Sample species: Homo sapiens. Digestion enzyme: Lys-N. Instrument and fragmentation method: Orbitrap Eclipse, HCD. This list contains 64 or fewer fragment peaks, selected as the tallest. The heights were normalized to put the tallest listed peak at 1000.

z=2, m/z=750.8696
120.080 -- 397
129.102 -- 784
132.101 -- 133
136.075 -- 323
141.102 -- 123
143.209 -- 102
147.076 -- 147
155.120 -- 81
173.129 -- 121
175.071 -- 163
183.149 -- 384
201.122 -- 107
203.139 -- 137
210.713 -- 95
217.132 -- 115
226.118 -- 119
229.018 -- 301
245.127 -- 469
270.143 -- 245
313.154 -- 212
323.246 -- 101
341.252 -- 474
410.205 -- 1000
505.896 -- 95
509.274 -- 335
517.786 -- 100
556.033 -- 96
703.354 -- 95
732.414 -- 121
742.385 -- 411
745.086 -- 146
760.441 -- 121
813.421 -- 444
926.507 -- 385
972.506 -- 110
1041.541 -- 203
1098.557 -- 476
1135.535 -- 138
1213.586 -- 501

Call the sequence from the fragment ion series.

The neutral mass calculated from the precursor m/z 750.8696 and charge 2+ is 1499.725 Da.

The y ions, taken from the C-terminus, build up from water plus a proton (19.018):
y1 132.101: +113.083 = L/I
y2 203.139: +71.038 = A
y? 742.385: +539.246 = a gap (residues unknown)
y? 813.421: +71.036 = A
y? 926.507: +113.086 = L/I
y? 1041.541: +115.034 = D
y? 1098.557: +57.016 = G
y? 1213.586: +115.029 = D
Taking the last y ion from MH+ leaves 287.15 = possibly M + R, or T + W

Take a proton (1.007) as the start and read the b series from the N-terminus:
b2 175.071: +174.064 = a mass that would fit S + S
b? 1135.535: +960.464 = a gap (residues unknown)
From the last b ion to the whole peptide (MH+, less water): 347.19 = a gap (residues unknown)

From b 175.071, y 1213.586 and the neutral mass: 113.08 = L/I
From b 1135.535, y 742.385 and the neutral mass: 376.18 = a gap (residues unknown)
From b 1135.535, y 203.139 and the neutral mass: 163.07 = Y

So far the sequence reads (174.064 Da)LDGDLA(376.18 Da)YAL, with masses in place of the unread parts. L = Leu or Ile.

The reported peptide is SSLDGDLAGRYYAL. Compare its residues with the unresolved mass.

The gap of 174.064 is SS, calculated 174.064.
The gap of 376.18 is GRY, calculated 376.186.
Whole peptide: calculated 1499.726 Da, measured 1499.725.

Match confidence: very high
Fragment assignments: 132.101 is y1, 203.139 is y2, 742.385 is y6, 813.421 is y7, 926.507 is y8, 1041.541 is y9, 1098.557 is y10, 1213.586 is y11, 175.071 is b2, 1135.535 is b11, 270.143 is b3-H2O, 147.076 is a2, 136.075 is Imm-Y